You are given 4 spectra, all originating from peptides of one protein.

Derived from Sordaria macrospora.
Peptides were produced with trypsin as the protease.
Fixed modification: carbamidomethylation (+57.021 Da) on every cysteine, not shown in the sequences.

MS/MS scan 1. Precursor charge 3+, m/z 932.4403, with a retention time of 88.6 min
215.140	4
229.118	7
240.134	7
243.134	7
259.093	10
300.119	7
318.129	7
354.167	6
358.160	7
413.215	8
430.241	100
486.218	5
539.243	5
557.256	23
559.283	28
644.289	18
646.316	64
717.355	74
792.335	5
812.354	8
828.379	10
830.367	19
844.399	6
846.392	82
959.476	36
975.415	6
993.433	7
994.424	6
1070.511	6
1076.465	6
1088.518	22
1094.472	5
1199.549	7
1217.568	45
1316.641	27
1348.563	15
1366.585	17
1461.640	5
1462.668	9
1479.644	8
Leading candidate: TTDPAASWYTGNTLVEELEASEPSAR 0.99
Ions assigned:
y(4)	430.241
y(8)	846.392
y(7)	717.355
y(6)	646.316
y(11)	1217.568
y(9)	959.476
y(5)	559.283
y(12)	1316.641
b(6)	557.256
y(10)	1088.518
b(8)	830.367
b(7)	644.289
b(13)	1366.585
b(13)-H2O	1348.563
int. EE	259.093
y(8)-H2O	828.379
b(14)-NH3	1462.668
b(8)-H2O	812.354
y(4)-NH3	413.215
b(9)	993.433
y(11)-H2O	1199.549
int. PAA	240.134
int. VEE	358.160
b(3)-H2O	300.119
int. EL	243.134
b(3)	318.129
int. VE	229.118
b(9)-H2O	975.415
y(10)-H2O	1070.511
b(10)-H2O	1076.465
b(6)-H2O	539.243
b(5)	486.218
b(10)	1094.472
int. TL	215.140

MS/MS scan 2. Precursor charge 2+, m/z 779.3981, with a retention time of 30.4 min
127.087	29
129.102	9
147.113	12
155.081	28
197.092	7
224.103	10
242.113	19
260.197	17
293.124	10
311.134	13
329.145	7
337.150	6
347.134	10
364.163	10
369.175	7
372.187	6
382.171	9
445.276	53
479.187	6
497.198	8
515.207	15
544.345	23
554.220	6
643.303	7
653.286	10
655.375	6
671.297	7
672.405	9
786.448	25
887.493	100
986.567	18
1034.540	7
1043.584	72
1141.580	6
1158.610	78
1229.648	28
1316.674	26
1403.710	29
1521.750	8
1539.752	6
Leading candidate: GPSSADGVTNQVGQLK 0.99
Ions assigned:
y(8)	887.493
y(11)	1158.610
y(10)	1043.584
y(4)	445.276
a(2)	127.087
y(14)	1403.710
y(12)	1229.648
b(2)	155.081
y(13)	1316.674
y(7)	786.448
y(5)	544.345
b(3)	242.113
y(9)	986.567
y(2)	260.197
b(6)	515.207
b(4)-H2O	311.134
y(1)	147.113
b(8)-H2O	653.286
b(3)-H2O	224.103
y(6)	672.405
y(1)-H2O	129.102
b(5)-H2O	382.171
b(6)-H2O	497.198
b(8)	671.297
a(8)	643.303
b(4)	329.145
b(7)-H2O	554.220
y(6)-NH3	655.375
int. GVTN	372.187
y(11)-NH3	1141.580

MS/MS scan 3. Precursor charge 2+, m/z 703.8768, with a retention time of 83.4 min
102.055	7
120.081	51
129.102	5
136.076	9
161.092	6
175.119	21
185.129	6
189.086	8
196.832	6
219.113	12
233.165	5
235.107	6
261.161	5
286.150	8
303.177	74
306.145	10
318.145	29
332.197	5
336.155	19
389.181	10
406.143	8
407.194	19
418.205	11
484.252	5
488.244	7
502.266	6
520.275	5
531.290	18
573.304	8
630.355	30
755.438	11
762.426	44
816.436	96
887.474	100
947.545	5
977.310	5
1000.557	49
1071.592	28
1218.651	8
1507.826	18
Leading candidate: TSFALAWVLDQR 0.99
Ions assigned:
y(7)	887.474
y(6)	816.436
y(2)	303.177
imm F	120.081
y(8)	1000.557
y(5)	630.355
b(3)-H2O	318.145
y(9)	1071.592
y(1)	175.119
b(4)	407.194
b(3)	336.155
y(4)	531.290
int. FA	219.113
y(3)	418.205
b(4)-H2O	389.181
int. SFA	306.145
y(10)	1218.651
b(6)-H2O	573.304
b(2)	189.086
y(2)-NH3	286.150
a(2)	161.092
int. SF	235.107
int. AL	185.129
b(5)-H2O	502.266
int. FAL	332.197
b(5)	520.275

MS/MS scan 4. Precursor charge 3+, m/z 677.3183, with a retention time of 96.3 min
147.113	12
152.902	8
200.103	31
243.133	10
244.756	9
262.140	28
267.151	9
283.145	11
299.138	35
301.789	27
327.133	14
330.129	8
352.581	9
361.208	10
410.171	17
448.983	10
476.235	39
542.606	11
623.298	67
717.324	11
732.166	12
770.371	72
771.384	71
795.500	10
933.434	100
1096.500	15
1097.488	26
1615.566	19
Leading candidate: AQIEESLYYYFFDVDK 0.99
Ions assigned:
y(7)	933.434
y(6)	770.371
b(7)	771.384
y(5)	623.298
y(4)	476.235
int. YY-CO	299.138
b(2)	200.103
y(2)	262.140
int. FFD	410.171
y(8)	1096.500
int. YY	327.133
y(1)	147.113
int. IE	243.133
y(3)	361.208
int. DVD	330.129

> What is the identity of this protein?
Elongation factor 1 alpha-like protein (SMACR_06156, A0A8S8ZEB7).

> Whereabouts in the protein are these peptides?
AQIEESLYYYFFDVDK (58-73), GPSSADGVTNQVGQLK (119-134), TSFALAWVLDQR (205-216), TTDPAASWYTGNTLVEELEASEPSAR (354-379).

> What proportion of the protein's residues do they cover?
70 of 568 residues; coverage 12%.